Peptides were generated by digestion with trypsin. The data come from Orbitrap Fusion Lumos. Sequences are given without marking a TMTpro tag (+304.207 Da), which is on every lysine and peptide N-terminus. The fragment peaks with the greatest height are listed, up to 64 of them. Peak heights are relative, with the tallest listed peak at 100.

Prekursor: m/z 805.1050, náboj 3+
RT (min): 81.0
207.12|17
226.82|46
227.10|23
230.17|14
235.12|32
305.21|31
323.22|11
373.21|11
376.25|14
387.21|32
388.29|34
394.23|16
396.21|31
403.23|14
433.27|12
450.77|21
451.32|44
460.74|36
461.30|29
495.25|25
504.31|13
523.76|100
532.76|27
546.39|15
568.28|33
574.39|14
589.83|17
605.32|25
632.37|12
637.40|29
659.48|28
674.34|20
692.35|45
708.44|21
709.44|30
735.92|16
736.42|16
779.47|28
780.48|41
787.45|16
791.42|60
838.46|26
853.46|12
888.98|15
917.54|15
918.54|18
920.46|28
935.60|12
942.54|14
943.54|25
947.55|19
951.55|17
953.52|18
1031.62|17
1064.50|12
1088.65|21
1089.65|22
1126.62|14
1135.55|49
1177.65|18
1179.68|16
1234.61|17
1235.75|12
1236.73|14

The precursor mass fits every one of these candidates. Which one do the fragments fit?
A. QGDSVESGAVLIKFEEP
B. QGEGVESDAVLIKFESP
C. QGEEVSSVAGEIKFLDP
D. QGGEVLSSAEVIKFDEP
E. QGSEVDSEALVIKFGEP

A, namely QGDSVESGAVLIKFEEP. b and y ion matches: 8 for A, 1 for B, 1 for C, 1 for D and 2 for E.

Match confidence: 99%
Interpreted peaks:
227.10 → y2-H2O
305.21 → whole tag
433.27 → b1
605.32 → b3
659.48 → int(LIK)
674.34 → b4-H2O
692.35 → b4
791.42 → b5
838.46 → int(KFEE)
920.46 → b6
953.52 → y5
1135.55 → b9
1234.61 → b10
Likely also present: AQQATLLGFPHYAAWK, 3+, precursor 804.12. Ions: y1 451.32, b2 504.31, b3 632.37, y2 637.40, y3 708.44, y4 779.47, b6 917.54, y5 942.54